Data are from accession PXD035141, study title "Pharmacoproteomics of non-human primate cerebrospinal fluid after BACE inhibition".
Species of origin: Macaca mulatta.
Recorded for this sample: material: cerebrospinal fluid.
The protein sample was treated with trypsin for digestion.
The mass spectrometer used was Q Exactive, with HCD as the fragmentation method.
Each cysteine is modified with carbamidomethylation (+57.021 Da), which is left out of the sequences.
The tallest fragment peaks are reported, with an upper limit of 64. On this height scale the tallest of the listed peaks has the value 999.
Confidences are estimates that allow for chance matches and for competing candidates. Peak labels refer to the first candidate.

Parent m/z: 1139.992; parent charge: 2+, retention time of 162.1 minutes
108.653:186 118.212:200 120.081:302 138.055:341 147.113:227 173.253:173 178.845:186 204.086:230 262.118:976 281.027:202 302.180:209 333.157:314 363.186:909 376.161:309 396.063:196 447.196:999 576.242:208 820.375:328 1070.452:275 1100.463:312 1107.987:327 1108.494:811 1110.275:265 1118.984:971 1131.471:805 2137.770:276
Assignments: y1+ (147.11); y3+ (363.19); y9+ (1070.45); b2+ (262.12); b3+ (376.16); b4+ (447.20); b5+ (576.24); prec-CH4SO++ (1107.99); prec-NH3++ (1131.47); internal-FNA (333.16); imm. F (120.08); prec-CH4SO++ isotope (1108.49)
Assignment: [Carbamyl]-AFNAETFTFHADM[Oxidation]CTLSEK - low, 40%; anything else - low, 60%